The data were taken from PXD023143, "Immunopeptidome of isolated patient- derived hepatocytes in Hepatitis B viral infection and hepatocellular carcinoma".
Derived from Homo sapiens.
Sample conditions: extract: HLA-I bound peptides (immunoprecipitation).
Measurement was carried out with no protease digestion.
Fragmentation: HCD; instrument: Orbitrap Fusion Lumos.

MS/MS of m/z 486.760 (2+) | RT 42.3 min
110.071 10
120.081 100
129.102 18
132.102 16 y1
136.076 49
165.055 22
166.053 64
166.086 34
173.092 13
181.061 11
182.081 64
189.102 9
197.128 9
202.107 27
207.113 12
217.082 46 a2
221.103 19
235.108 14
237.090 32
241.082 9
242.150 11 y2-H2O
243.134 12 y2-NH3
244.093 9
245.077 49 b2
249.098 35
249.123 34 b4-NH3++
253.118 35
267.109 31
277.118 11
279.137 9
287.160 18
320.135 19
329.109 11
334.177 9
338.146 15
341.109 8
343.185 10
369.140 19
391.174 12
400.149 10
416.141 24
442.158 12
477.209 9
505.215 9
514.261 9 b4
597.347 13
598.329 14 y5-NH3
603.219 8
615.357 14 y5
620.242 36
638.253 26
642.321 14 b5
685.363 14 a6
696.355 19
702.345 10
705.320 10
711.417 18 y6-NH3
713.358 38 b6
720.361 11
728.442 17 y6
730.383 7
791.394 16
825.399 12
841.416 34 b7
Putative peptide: DEIRQAQL
Probability: 99%
Mods: none | Elemental formula: C40H69N13O15 | Theoretical neutral mass: 971.5036 Da | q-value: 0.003 | Measured neutral mass: 971.505 Da | Order not shown by the fragments: D1-E2